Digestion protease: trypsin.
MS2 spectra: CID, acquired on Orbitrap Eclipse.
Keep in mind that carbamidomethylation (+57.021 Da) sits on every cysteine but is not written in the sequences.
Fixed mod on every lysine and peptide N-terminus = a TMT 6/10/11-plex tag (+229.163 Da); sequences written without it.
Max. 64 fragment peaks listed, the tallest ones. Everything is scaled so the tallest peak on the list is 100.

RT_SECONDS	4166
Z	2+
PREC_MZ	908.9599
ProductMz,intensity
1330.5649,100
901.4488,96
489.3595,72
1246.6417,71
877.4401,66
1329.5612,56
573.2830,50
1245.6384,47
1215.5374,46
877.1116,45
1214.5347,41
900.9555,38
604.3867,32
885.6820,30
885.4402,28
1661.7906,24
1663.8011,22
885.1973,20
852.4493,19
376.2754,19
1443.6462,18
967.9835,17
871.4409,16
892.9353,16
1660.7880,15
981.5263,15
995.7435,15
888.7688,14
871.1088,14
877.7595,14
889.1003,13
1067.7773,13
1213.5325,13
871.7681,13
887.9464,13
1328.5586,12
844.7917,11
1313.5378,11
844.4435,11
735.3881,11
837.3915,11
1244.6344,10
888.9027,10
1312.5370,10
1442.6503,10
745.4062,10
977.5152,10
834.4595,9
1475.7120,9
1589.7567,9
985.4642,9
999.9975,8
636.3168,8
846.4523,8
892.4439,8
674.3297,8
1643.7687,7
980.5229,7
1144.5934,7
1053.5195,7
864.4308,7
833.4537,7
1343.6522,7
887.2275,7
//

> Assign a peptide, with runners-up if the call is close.
NNDTYFNDDIK, probability 0.99

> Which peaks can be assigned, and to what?
376.2754 -> y1 | 489.3595 -> y2 | 604.3867 -> y3 | 833.4537 -> y5 | 980.5229 -> y6 | 1244.6344 -> y8 | 573.2830 -> b3 | 674.3297 -> b4 | 837.3915 -> b5 | 1213.5325 -> b8 | 1328.5586 -> b9

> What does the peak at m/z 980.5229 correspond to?
m/z 980.5229 is labelled y6, which refers to the last 6 residues (FNDDIK), charge 1+.

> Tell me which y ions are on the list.
y1, y2, y3, y5, y6 and y8.